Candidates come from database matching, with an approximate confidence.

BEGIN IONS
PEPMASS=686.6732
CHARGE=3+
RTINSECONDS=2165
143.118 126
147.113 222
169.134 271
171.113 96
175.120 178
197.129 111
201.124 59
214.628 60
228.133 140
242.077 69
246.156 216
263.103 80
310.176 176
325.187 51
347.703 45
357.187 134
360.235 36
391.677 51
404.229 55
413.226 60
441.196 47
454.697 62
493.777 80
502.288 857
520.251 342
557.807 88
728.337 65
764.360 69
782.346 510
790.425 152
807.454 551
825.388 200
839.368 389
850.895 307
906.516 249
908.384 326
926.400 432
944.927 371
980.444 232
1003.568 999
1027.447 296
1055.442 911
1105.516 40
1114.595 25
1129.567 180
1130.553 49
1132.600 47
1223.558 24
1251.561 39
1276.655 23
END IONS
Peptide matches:
#1 RAEYFDGSEPVQNRVYK (confidence 99%)
Elemental formula: C91H136N26O29
Calculated monoisotopic mass: 2056.9967 Da
Precursor mass error: +0.5 ppm
Explained intensity: 77%
Bond coverage: 11 of 16
Protein's organism: Mus musculus
Precursor neutral mass: 2056.998 Da
What each peak is: 147.113 y1; 169.134 int(PV-CO); 197.129 int(PV); 228.133 int(VQ); 263.103 int(FD); 310.176 y2; 325.187 int(PVQ); 357.187 b3; 391.677 b6 2+; 404.229 y6 2+; 454.697 b8-H2O 2+; 493.777 y8-NH3 2+; 502.288 y8 2+; 520.251 b4; 557.807 y9-H2O 2+; 782.346 b6; 790.425 y6-NH3; 807.454 y6; 825.388 b14 2+; 839.368 b7; 906.516 y7; 908.384 b8-H2O; 926.400 b8; 1003.568 y8; 1027.447 a9; 1055.442 b9; 1114.595 y9-H2O; 1132.600 y9; 1251.561 b11; 1276.655 y11

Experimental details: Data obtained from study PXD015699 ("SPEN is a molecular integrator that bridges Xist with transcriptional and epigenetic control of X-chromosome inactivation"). The sample analysed here came from Mus musculus. Experimental condition: material: nuclear extract; extract: GFP-trap immunoprecipitate. The peptides come from proteins digested with trypsin. Acquired on Q Exactive HF-X with HCD.